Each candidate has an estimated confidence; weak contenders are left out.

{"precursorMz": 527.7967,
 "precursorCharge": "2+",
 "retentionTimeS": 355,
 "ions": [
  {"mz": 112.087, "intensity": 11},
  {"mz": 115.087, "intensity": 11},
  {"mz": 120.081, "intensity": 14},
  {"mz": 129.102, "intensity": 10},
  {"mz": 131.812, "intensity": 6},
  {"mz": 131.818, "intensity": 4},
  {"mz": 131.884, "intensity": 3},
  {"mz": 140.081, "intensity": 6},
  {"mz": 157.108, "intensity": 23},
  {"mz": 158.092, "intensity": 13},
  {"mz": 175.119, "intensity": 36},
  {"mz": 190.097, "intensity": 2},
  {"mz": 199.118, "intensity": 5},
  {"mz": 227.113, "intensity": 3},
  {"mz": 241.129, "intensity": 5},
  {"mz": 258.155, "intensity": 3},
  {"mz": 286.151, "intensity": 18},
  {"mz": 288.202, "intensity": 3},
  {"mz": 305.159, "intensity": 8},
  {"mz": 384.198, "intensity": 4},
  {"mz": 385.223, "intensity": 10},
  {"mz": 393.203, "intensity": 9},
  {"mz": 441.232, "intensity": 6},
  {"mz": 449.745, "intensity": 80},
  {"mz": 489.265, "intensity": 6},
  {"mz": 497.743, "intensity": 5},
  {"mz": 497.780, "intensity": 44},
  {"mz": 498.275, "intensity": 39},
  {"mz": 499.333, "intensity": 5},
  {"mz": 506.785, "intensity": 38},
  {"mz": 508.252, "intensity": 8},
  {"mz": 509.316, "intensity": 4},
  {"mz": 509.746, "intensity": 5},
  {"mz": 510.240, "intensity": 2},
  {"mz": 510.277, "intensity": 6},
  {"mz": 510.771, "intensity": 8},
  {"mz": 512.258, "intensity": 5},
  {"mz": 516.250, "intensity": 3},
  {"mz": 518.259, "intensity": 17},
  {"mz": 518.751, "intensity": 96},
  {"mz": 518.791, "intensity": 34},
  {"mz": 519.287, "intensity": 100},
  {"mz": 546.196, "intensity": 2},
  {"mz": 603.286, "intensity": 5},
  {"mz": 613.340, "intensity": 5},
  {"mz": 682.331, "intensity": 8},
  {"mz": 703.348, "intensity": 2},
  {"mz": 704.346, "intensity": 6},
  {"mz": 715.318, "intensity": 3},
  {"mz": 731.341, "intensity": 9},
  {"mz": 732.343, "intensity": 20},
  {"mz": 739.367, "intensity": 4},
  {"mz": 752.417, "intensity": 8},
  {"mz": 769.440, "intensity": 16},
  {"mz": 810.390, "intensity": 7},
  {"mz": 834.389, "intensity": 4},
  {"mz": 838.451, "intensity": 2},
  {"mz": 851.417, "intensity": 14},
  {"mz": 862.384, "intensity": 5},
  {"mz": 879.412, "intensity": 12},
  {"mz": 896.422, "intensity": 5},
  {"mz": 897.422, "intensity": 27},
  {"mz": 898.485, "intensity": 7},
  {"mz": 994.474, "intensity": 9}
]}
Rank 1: REPGGNRLR
Match confidence: good, 90%
Mods: none
Precursor error: -0.3 ppm
Protein match: Fatty acid synthase (FASN, P49327)
Precursor neutral mass: 1053.579 Da
Residues whose order the peaks leave open: P3-R7
Marked peaks: 112.087 Imm-R-NH3 | 157.108 y1-H2O | 158.092 y1-NH3 | 175.119 y1 | 258.155 a2 | 286.151 b2 | 288.202 y2 | 384.198 b7(2+) | 385.223 y7(2+) | 441.232 y8-NH3(2+) | 449.745 y8(2+) | 518.791 parent-H2O(2+) | 519.287 parent-NH3(2+) | 752.417 y7-NH3 | 769.440 y7 | 898.485 y8
Looks chimeric with: RSQGSSQFR (2+, m/z 526.76): 516.250 b5 | 603.286 b6 | 731.341 b7 | 896.422 y8

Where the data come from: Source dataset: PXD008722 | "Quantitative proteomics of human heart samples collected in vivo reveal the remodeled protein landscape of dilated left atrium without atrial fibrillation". The origin of the sample is Homo sapiens. Sample conditions: material: right atrium biopsy; clinical group: mitral valve regurgitation; fraction: 12. The protease here was trypsin. Acquisition: HCD on Q Exactive.